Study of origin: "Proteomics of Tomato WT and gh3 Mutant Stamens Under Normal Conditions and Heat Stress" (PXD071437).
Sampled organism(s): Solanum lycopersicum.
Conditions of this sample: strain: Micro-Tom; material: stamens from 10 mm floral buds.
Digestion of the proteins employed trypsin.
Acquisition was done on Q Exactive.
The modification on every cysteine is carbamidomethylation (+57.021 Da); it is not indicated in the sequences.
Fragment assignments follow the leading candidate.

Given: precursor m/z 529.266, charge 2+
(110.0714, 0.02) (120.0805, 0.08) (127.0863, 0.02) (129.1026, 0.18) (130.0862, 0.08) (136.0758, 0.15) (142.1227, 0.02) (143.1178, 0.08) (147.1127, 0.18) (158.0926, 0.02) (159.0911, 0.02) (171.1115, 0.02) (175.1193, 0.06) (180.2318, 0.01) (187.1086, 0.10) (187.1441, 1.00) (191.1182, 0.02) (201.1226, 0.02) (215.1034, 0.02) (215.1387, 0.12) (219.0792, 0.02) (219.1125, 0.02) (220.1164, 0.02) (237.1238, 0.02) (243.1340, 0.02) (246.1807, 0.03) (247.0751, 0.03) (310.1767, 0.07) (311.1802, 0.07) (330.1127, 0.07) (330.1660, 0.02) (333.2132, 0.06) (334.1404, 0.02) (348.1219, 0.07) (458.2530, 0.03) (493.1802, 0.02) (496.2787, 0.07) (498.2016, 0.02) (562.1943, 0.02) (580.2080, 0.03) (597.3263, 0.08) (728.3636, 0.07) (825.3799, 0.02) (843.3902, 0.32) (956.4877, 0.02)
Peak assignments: 147.1127 -> y1, 246.1807 -> y2, 333.2132 -> y3, 496.2787 -> y4, 597.3263 -> y5, 728.3636 -> y6, 843.3902 -> y7, 215.1387 -> b2, 330.1660 -> b3, 129.1026 -> y1-H2O, 130.0862 -> y1-NH3, 825.3799 -> y7-H2O, 187.1441 -> a2, 187.1086 -> SV internal, 219.0792 -> DM-CO internal, 247.0751 -> DM internal, 330.1127 -> DMT-H2O internal, 348.1219 -> DMT internal, 136.0758 -> immonium Y
Top hit: TLDMTYSVK
Reliability: 99%
Other possibilities: none in contention
Calculated mass: 1056.5161 Da; Intensity explained: 77%; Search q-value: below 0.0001; Order not shown by the fragments: T1-L2